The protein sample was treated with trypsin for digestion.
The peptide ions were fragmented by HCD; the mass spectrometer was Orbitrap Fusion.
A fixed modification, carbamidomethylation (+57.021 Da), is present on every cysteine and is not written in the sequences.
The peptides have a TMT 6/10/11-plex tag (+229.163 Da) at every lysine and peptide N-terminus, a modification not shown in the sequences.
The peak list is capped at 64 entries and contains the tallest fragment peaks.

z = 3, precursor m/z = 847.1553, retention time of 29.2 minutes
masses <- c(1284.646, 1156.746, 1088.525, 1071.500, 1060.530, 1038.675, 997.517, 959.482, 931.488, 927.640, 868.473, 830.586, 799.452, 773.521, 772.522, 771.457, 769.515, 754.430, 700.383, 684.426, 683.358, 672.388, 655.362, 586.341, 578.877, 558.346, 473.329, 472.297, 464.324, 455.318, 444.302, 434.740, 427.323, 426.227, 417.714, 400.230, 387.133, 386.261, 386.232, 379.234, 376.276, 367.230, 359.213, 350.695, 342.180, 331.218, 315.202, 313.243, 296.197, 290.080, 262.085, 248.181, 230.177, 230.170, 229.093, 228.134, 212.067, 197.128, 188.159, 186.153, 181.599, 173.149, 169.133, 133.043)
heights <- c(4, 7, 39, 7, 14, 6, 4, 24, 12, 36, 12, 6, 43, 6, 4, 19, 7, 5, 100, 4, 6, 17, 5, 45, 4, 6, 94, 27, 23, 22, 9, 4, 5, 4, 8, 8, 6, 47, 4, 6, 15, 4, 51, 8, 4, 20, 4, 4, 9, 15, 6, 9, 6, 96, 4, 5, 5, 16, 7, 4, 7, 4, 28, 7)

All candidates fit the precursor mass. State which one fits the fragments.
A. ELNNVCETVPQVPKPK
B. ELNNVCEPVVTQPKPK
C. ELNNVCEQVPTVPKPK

Choice B (ELNNVCEPVVTQPKPK).

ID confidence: near certain
Fragment assignments: C(cam) immonium at 133.04 | int(PV-CO) at 169.13 | int(PV) at 197.13 | int(LN) at 228.13 | int(NN) at 229.09 | cleaved tag at 230.17 | int(CE-CO) at 262.09 | int(CE) at 290.08 | int(PVV) at 296.20 | a1 at 331.22 | int(LNN) at 342.18 | b1 at 359.21 | y1 at 376.28 | int(CEP) at 387.13 | a2 at 444.30 | y2-H2O at 455.32 | y4++ at 464.32 | b2 at 472.30 | y2 at 473.33 | a3 at 558.35 | y6++ at 578.88 | b3 at 586.34 | a4 at 672.39 | b4-NH3 at 683.36 | int(TQPK) at 684.43 | b4 at 700.38 | a5 at 771.46 | b5 at 799.45 | y3 at 830.59 | y4 at 927.64 | a6 at 931.49 | b6 at 959.48 | y5-NH3 at 1038.68 | a7 at 1060.53 | b7-NH3 at 1071.50 | b7 at 1088.53 | y6 at 1156.75 | b9 at 1284.65